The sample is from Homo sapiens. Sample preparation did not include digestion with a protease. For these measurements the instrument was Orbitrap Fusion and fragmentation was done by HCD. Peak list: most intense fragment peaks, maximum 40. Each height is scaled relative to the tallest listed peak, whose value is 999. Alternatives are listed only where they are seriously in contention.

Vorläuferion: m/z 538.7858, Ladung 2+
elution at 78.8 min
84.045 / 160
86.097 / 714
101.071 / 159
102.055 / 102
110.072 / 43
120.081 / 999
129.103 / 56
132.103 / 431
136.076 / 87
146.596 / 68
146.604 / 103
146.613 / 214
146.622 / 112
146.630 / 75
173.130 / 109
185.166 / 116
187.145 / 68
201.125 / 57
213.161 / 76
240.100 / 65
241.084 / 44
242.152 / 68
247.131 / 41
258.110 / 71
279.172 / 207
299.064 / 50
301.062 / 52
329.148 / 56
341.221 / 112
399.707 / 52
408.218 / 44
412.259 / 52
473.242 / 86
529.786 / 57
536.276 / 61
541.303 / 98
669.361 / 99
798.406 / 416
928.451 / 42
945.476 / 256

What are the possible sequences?
VLQAEQEFL
Conf.: very high

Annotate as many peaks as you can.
{"imm E-H2O": 84.045, "imm L/I": 86.097, "imm Q": 101.071, "imm E": 102.055, "imm F": 120.081, "y1": 132.103, "a2": 185.166, "b2": 213.161, "internal EQ-H2O": 240.100, "internal LQ": 242.152, "internal EQ": 258.110, "y2": 279.172, "internal QAE": 329.148, "b3": 341.221, "y3": 408.218, "b4": 412.259, "precursor-H2O++": 529.786, "y4": 536.276, "b5": 541.303, "b6": 669.361, "b7": 798.406, "b8-NH3": 928.451, "b8": 945.476}

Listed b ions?
b2, b3, b4, b5, b6, b7 and b8.

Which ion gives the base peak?
m/z 120.081 is assigned as imm F, that is, the immonium ion of phenylalanine.

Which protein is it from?
18S rRNA aminocarboxypropyltransferase (TSR3, Q9UJK0), residues 214 to 222.

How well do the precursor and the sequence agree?
That is an error of +1.9 ppm, since the calculated m/z is 538.7848.